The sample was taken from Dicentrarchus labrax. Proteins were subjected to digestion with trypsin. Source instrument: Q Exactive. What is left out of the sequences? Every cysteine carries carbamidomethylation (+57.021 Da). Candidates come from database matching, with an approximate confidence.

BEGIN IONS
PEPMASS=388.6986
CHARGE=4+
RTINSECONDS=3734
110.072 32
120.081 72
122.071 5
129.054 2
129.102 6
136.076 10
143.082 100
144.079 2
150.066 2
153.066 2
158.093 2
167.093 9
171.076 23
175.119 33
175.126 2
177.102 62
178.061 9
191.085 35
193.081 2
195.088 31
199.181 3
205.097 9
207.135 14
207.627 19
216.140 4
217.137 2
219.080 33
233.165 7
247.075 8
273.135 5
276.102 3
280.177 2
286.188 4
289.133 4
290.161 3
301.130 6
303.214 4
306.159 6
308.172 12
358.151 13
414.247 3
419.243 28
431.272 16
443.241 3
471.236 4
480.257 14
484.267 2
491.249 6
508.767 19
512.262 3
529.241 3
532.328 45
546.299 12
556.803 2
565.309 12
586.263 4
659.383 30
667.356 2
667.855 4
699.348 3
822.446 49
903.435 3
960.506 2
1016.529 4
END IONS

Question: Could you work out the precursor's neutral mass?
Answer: The expression (m/z − 1.00728) × 4 evaluates to 1550.765 Da.

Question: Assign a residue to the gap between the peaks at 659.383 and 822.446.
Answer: It works out to 163.063, which fits tyrosine (Y) (residue mass 163.063).

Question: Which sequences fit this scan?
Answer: SMGFIGHYLDQKR - secure

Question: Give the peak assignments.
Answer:
110.072: immonium H
120.081: immonium F
136.076: immonium Y
158.093: y(1)-NH3
167.093: internal-GH-CO
175.119: y(1)
177.102: internal-GF-CO
191.085: a(2)
195.088: internal-GH
205.097: internal-GF
207.627: y(3)-NH3++
216.140: y(3)++
219.080: b(2)
273.135: internal-HY-CO
276.102: b(3)
286.188: y(2)-NH3
301.130: internal-HY
303.214: y(2)
308.172: internal-IGH
358.151: internal-GHY
414.247: y(3)-NH3
431.272: y(3)
471.236: internal-IGHY
480.257: y(7)++
508.767: y(8)++
529.241: internal-HYLD
546.299: y(4)
565.309: y(9)++
659.383: y(5)
667.356: y(11)++
822.446: y(6)
1016.529: y(8)

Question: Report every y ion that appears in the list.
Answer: y1, y2, y3, y4, y5, y6, y7, y8, y9 and y11.

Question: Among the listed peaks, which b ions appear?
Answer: b2 and b3.